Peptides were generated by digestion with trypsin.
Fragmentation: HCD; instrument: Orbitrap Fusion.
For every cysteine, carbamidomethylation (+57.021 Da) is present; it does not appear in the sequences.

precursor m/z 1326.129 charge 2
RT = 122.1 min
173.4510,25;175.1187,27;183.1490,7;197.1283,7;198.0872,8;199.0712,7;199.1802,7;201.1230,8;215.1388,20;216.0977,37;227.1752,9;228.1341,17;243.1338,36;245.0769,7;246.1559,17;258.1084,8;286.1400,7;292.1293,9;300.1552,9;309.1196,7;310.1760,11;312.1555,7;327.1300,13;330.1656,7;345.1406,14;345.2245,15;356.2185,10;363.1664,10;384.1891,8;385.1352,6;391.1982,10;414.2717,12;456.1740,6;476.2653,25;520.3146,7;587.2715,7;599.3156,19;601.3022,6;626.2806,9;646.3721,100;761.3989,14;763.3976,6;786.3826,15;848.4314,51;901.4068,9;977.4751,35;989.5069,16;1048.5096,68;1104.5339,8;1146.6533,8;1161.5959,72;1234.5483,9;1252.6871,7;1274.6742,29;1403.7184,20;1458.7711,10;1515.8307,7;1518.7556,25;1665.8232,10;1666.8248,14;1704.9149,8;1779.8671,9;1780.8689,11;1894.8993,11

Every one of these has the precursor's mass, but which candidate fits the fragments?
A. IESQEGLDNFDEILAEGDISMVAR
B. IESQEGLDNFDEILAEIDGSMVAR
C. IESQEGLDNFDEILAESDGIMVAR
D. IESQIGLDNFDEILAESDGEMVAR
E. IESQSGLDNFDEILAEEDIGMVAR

Option C: IESQEGLDNFDEILAESDGIMVAR. Ion types: b and y; matched: 17 for A, 17 for B, 19 for C, 6 for D and 8 for E.

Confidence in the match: firm, 99%
Peaks accounted for:
175.12: y1
198.09: int SQ-H2O
199.18: int IL-CO
215.14: a2
216.10: int SQ
227.18: int IL
243.13: b2
245.08: int DE
246.16: y2
258.11: int QE
286.14: int GLD
300.16: int EGL
312.16: b3-H2O
327.13: int ESQ-H2O
330.17: b3
345.14: int ESQ
345.22: y3
356.22: int EIL
476.27: y4
587.27: b5
626.28: b6-H2O
646.37: y6
761.40: y7
848.43: y8
977.48: y9
1048.51: y10
1161.60: y11
1274.67: y12
1403.72: y13
1518.76: y14
1665.82: y15
1666.82: y15 iso1
1779.87: y16
1780.87: y16 iso1
1894.90: y17